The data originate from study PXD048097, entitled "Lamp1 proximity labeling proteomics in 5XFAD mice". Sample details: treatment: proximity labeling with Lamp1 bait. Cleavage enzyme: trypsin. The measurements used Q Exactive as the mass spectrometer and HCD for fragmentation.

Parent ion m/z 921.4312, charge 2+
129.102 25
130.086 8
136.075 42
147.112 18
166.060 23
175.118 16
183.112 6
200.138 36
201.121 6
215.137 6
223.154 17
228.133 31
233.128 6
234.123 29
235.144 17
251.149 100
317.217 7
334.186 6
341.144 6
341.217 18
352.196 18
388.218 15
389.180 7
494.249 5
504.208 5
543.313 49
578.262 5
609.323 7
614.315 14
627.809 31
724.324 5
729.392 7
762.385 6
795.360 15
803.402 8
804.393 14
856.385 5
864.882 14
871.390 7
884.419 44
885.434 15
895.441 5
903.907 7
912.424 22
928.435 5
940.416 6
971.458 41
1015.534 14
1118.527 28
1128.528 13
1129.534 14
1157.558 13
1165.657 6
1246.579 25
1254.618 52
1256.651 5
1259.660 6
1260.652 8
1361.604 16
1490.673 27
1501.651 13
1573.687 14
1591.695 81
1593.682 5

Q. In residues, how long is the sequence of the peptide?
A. It contains 16 residues.

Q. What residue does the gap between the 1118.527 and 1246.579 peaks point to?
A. It works out to 128.052, which fits glutamine (Q) (residue mass 128.059).

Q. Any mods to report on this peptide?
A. The answer is yes: deamidation on Q4.

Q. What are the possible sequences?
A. LHTQ[Deamidated]DQFSPFSFSSGR 0.99

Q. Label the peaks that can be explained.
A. 175.118: y1; 223.154: a2; 251.149: b2; 334.186: b3-H2O; 352.196: b3; 389.180: y4-NH3; 724.324: b6; 864.882: y15^2; 871.390: b7; 884.419: y8; 912.424: prec-H2O^2; 940.416: b8-H2O; 971.458: y9; 1118.527: y10; 1246.579: y11; 1361.604: y12; 1573.687: y14-H2O; 1591.695: y14; 1593.682: b14-NH3

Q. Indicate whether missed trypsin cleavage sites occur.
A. No.

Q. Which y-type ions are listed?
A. y1, y8, y9, y10, y11, y12, y14 and y15.

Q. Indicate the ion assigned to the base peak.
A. The ion b2 gives the peak at m/z 251.149; it corresponds to the first 2 residues (LH), charge 1+.

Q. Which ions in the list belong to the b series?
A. b2, b3, b6 and b7.